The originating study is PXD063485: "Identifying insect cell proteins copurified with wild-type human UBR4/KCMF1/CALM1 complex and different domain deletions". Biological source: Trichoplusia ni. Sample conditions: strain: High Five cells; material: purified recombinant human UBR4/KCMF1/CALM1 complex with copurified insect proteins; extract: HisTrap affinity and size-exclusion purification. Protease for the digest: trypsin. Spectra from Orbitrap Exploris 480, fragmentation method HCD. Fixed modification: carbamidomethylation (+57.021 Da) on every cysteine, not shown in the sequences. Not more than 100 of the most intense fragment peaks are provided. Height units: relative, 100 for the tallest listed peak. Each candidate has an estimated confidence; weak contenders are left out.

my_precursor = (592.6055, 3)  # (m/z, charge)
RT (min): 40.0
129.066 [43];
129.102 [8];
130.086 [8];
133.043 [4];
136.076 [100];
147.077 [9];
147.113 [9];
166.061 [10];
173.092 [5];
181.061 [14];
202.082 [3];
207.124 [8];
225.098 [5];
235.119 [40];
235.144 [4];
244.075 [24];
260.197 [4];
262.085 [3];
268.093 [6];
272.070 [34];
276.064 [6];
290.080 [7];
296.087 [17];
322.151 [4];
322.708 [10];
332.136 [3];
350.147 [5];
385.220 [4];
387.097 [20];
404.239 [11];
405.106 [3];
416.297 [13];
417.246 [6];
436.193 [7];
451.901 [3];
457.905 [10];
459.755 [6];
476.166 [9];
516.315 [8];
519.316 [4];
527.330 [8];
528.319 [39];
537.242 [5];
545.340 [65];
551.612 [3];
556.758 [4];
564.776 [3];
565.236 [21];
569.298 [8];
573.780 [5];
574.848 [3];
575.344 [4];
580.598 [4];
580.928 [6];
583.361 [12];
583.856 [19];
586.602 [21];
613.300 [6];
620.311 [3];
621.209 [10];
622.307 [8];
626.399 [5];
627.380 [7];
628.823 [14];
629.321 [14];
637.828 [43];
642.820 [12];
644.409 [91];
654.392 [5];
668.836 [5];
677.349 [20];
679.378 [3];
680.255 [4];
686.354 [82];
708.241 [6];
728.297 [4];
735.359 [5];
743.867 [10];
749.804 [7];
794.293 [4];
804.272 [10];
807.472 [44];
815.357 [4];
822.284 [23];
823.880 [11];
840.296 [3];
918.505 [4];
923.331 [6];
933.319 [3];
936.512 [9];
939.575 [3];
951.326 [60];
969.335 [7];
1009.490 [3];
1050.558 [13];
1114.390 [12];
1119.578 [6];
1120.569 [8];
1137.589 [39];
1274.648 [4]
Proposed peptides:
1. ECDPHSNEYVERLK - near certain, 99%
PTMs: only the fixed ones | Chemical formula: C74H114N22O27S | Theoretical neutral mass: 1774.7944 Da | Precursor mass error: +0.1 ppm | Backbone bonds with an ion: 13 of 13 | Protein's organism: Trichoplusia ni | Measured neutral mass: 1774.795 Da
Fragment assignments:
147.113: y1
260.197: y2
416.297: y3
545.340: y4
644.409: y5
322.708: y5++
807.472: y6
404.239: y6++
936.512: y7
1050.558: y8
1137.589: y9
569.298: y9++
1274.648: y10
637.828: y10++
686.354: y11++
457.905: y11+++
743.867: y12++
823.880: y13++
290.080: b2
405.106: b3
840.296: b7
969.335: b8
815.357: b13++
129.102: y1-H2O
130.086: y1-NH3
527.330: y4-H2O
528.319: y4-NH3
626.399: y5-H2O
627.380: y5-NH3
918.505: y7-H2O
459.755: y7-H2O++
1119.578: y9-H2O
1120.569: y9-NH3
628.823: y10-H2O++
677.349: y11-H2O++
735.359: y12-NH3++
272.070: b2-H2O
387.097: b3-H2O
621.209: b5-H2O
708.241: b6-H2O
822.284: b7-H2O
951.326: b8-H2O
476.166: b8-H2O++
1114.390: b9-H2O
749.804: b12-H2O++
262.085: a2
586.602: precursor-H2O+++
202.082: internal SN
207.124: internal PH-CO
225.098: internal HS
235.119: internal PH
276.064: internal CD
322.151: internal PHS
350.147: internal DPH
385.220: internal VER
436.193: internal PHSN
565.236: internal PHSNE
728.297: internal PHSNEY
133.043: imm C(cam)
136.076: imm Y
629.321: y10-H2O++ isotope